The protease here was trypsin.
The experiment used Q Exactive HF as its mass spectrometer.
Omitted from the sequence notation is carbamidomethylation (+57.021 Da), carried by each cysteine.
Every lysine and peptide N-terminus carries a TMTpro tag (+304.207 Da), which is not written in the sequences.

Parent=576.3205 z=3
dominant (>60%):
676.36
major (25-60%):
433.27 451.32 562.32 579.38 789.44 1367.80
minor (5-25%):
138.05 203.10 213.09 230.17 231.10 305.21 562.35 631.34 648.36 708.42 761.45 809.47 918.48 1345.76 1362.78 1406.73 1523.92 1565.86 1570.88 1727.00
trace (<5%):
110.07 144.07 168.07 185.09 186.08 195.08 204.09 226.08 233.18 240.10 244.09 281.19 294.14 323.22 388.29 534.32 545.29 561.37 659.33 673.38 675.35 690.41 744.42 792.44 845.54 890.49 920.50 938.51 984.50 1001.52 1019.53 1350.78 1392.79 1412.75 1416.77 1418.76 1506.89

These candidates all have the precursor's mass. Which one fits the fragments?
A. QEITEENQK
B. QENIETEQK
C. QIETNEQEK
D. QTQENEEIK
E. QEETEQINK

B. b and y ions matched in the spectrum: 4 for A, 11 for B, 5 for C, 3 for D and 3 for E.

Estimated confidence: 0.99
Interpreted peaks: 203.10 int ET-CO; 213.09 int ET-H2O; 226.08 int EN-H2O; 231.10 int ET; 244.09 int EN; 305.21 cleaved tag; 433.27 b1+; 451.32 y1+; 534.32 a2+; 545.29 b2-NH3+; 561.37 y2-H2O+; 562.32 b2+; 562.35 y2-NH3+; 579.38 y2+; 648.36 a3+; 659.33 b3-NH3+; 676.36 b3+; 690.41 y3-H2O+; 708.42 y3+; 761.45 a4+; 789.44 b4+; 792.44 y4-NH3+; 809.47 y4+; 890.49 a5+; 918.48 b5+; 920.50 y5-H2O+; 938.51 y5+; 1001.52 b6-H2O+; 1019.53 b6+